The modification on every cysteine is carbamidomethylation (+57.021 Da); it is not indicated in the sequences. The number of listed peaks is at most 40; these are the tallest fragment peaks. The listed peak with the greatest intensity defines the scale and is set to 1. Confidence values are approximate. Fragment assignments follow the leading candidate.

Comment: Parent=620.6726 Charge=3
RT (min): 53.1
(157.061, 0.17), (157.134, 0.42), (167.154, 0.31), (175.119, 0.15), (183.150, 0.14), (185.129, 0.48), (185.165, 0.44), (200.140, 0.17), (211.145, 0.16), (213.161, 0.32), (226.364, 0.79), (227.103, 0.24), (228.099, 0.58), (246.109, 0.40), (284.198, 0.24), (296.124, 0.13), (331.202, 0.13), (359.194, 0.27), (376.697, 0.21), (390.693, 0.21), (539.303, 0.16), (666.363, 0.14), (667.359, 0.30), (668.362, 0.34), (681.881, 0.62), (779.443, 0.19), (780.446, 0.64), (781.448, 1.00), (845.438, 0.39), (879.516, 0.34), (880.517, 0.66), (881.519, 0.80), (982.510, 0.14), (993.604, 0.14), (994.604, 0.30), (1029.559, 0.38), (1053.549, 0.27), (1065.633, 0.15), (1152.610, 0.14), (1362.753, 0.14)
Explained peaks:
mz,ion
982.510,y8
1053.549,y9 +A
1152.610,y10 +V
1362.753,y12 +PL
681.881,y12 2+
185.129,b2 +LA
157.134,a2
Best match: LASPEPLVAFSHHVLDK
Confidence: 90%
Mods: none
Molecular formula: C86H134N22O24
Theoretical neutral mass: 1858.9941 Da
Share of listed intensity explained: 17%
Bond coverage: 5 of 16
From protein: Dedicator of cytokinesis protein 6 (DOCK6, Q96HP0)
Protein positions: 766-782
Organism: Homo sapiens
Observed mass: 1858.996 Da
Order not fixed by the main ion series: L1-A2, S3-E5, P6-L7, F10-K17

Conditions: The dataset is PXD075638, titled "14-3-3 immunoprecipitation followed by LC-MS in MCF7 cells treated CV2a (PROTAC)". This one is from Homo sapiens. The sample: strain: MCF7; material: cells; extract: pan-14-3-3 immunoprecipitation. Digested with trypsin. Mass spectrometer Orbitrap Exploris 480, fragmentation HCD.